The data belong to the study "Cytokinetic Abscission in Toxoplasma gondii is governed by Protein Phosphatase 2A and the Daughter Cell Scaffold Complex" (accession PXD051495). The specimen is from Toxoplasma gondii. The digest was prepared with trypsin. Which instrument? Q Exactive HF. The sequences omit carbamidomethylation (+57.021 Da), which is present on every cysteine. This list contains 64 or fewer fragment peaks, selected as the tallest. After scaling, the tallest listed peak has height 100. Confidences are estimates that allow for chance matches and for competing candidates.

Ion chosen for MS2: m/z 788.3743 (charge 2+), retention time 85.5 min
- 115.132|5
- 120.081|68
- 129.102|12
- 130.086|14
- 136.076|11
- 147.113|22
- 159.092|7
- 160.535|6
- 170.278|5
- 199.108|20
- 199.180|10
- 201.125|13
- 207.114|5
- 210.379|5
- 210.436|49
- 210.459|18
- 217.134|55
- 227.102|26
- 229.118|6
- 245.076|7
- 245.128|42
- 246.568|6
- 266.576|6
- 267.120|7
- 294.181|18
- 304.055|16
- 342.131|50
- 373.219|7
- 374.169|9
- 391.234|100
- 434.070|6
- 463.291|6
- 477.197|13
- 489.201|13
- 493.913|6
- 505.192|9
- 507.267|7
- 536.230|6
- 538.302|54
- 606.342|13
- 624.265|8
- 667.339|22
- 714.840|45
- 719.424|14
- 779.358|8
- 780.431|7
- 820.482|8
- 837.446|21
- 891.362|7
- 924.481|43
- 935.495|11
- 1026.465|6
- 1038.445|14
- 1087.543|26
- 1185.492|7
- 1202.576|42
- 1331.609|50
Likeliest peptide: FPEDYSGIEFPFK 99%
PTMs: none
Molecular formula: C77H102N14O22
Matched intensity: 74%
Protein match: Calcium-binding protein TgpCaBP (TGRH88_074190, A0A7J6K452)
Taxon: Toxoplasma gondii
Measured neutral mass: 1574.734 Da
Residues the ladder does not order: none
Peak identities:
- 120.08: imm(F)
- 129.10: y1-H2O
- 130.09: y1-NH3
- 136.08: imm(Y)
- 147.11: y1
- 199.11: int(PE-CO)
- 217.13: a2
- 227.10: int(PE)
- 245.08: int(ED)
- 245.13: b2
- 294.18: y2
- 342.13: int(PED)
- 374.17: b3
- 391.23: y3
- 489.20: b4
- 505.19: int(PEDY)
- 538.30: y4
- 667.34: y5
- 714.84: y12++
- 779.36: prec-H2O++
- 780.43: y6
- 837.45: y7
- 924.48: y8
- 1038.45: b9
- 1087.54: y9
- 1185.49: b10
- 1202.58: y10
- 1331.61: y11